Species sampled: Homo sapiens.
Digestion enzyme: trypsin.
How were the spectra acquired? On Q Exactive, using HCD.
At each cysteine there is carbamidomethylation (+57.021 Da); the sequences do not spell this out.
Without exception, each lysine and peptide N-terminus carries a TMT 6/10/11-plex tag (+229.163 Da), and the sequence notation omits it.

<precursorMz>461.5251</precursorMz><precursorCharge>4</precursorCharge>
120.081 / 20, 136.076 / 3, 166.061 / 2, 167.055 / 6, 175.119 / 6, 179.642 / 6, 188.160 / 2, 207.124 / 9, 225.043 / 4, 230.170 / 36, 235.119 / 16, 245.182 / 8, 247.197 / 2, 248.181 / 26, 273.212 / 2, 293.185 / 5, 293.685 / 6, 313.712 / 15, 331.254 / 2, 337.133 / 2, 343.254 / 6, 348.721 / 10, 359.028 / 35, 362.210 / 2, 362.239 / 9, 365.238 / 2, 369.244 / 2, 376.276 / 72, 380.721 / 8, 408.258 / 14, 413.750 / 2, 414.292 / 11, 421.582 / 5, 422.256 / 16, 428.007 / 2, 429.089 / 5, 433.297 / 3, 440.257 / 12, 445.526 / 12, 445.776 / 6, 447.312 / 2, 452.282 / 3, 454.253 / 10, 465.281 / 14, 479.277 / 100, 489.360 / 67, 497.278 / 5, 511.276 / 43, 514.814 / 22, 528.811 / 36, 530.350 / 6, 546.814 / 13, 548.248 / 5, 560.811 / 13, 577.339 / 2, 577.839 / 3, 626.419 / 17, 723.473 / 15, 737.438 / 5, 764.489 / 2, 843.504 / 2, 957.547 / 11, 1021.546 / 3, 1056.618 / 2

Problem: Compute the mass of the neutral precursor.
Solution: The calculation (m/z − 1.00728) × 4 returns 1842.071 Da.

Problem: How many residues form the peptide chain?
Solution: 11 residues.

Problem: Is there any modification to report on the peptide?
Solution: Yes. To report: oxidation on M2.

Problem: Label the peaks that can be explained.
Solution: 376.28: y1, 489.36: y2, 245.18: y2++, 626.42: y3, 313.71: y3++, 723.47: y4, 362.24: y4++, 380.72: b4++, 454.25: b5++, 1021.55: b6, 511.28: b6++, 560.81: b7++, 843.50: b5-CH4SO, 957.55: b6-CH4SO, 1056.62: b7-CH4SO, 445.53: p-CH4SO++++, 120.08: immonium F, 230.17: tag ion, 445.78: p-CH4SO++++ 13C

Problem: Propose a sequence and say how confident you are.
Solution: RM[+15.9949]LNFNVPHIK
Reliability: secure, 99%

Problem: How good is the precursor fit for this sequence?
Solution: Against the calculated m/z of 461.5249, the error is +0.5 ppm.

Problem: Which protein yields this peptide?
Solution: Sec1 family domain-containing protein 1 (SCFD1, Q8WVM8), residues 25 to 35.